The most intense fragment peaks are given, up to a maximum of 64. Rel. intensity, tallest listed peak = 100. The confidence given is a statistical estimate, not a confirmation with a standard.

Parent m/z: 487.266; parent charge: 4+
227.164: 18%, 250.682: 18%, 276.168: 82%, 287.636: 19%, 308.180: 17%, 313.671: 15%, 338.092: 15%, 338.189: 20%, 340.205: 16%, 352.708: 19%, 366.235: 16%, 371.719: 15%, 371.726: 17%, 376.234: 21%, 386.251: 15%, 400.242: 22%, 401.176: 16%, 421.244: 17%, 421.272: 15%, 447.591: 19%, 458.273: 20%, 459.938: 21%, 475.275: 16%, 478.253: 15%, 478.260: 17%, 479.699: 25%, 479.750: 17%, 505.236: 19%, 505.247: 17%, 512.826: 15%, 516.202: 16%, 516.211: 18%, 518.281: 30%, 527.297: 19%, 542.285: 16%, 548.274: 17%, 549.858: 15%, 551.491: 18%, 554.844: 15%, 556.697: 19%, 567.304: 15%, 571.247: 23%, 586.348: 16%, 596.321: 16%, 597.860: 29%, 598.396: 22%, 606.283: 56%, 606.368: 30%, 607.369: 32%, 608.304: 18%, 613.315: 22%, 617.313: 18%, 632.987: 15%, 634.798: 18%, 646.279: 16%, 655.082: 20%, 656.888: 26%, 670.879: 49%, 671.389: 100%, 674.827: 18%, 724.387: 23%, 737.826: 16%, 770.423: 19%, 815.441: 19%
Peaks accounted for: 276.168 (y2), 386.251 (b3), 447.591 (b12+++), 505.236 (y4), 597.860 (b11-NH3++), 598.396 (b5), 606.283 (y5), 606.368 (b11++), 608.304 (y11-H2O++), 617.313 (y11++), 670.879 (b12++), 674.827 (y12++)
Proposed sequence: TRKIVDGRVVSETNDTR 0.90
PTMs: none
Formula: C79H140N28O29
Calculated monoisotopic mass: 1945.0341 Da
Share of listed intensity explained: 26%
Cleavages seen: 7 of 16
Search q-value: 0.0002
Protein: Keratin, type I cytoskeletal 18 (Krt18, P05784)
Position in protein: 403-419
Taxon: Mus musculus
Residues the ladder does not order: T1-K3, I4-V5, G7-S11, N14-D15, T16-R17

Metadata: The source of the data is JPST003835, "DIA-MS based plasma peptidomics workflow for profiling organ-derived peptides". In terms of species, the sample is from Mus musculus. Recorded for this sample: material: kidney; extract: endogenous peptide extract. The analysis was done without digesting the sample with a protease. The instrument in this experiment was timsTOF HT.